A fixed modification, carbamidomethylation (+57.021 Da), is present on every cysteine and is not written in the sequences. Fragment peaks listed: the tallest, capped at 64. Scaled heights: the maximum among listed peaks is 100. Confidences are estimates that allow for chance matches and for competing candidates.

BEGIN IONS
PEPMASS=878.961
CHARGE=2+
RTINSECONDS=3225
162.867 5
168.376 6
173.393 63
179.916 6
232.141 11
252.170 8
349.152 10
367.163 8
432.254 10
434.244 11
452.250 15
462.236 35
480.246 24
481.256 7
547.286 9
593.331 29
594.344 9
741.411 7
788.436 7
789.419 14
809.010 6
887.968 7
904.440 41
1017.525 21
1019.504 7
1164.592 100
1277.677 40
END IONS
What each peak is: y10 1164.592 | y8 904.440 | y11 1277.677 | b5-H2O 462.236 | b6 593.331 | b5 480.246 | y9 1017.525 | a5 452.250 | y7 789.419 | y2 232.141 | y4 432.254 | b4-H2O 349.152 | y5 547.286 | b4 367.163
Peptide: (pyro)-QAPSIIFIDEIDSIGR
Certainty: very high
Competing matches: n/a
Modified residues: cyclisation to pyroglutamate on the N-terminus | Molecular formula: C79H125N19O26 | Calculated monoisotopic mass: 1755.9043 Da | Intensity explained: 71% | Cleavages seen: 9 of 15 | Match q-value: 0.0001 | From protein: ATP-dependent zinc metalloprotease FtsH (ftsH1, A0A0D8FZ00) | Protein positions: 287-302 | Organism: Ferrimicrobium acidiphilum | Neutral mass: 1755.907 Da

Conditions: The sample was sourced from Ferrimicrobium acidiphilum DSM 19497. The sample: run type: fraction series; strain: DSM 19497; material: cells; fraction: basic reverse phase fraction 11. Cleaved with trypsin. Instrument: Orbitrap Fusion, HCD.